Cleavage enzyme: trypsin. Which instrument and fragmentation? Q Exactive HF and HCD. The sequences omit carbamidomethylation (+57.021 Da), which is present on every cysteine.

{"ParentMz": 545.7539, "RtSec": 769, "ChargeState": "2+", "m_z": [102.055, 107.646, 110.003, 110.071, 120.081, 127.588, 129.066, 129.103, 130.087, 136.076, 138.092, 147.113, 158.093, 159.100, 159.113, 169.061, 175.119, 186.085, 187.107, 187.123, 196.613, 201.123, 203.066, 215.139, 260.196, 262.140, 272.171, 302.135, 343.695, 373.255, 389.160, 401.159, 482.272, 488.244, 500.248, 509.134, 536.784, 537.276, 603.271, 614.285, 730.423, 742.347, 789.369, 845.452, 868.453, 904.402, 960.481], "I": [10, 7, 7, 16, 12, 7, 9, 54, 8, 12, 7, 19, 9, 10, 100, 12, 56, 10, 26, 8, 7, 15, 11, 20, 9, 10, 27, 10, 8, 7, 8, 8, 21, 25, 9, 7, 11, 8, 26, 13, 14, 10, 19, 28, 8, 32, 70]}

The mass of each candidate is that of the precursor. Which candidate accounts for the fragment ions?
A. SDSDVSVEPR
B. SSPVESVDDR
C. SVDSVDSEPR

C, SVDSVDSEPR.

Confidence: very strong, 99%
Ions assigned: 102.055 -> immonium E, 158.093 -> y1-NH3, 159.113 -> a2, 175.119 -> y1, 187.107 -> b2, 203.066 -> internal-DS, 272.171 -> y2, 302.135 -> b3, 389.160 -> b4, 488.244 -> b5, 603.271 -> b6, 789.369 -> y7, 904.402 -> y8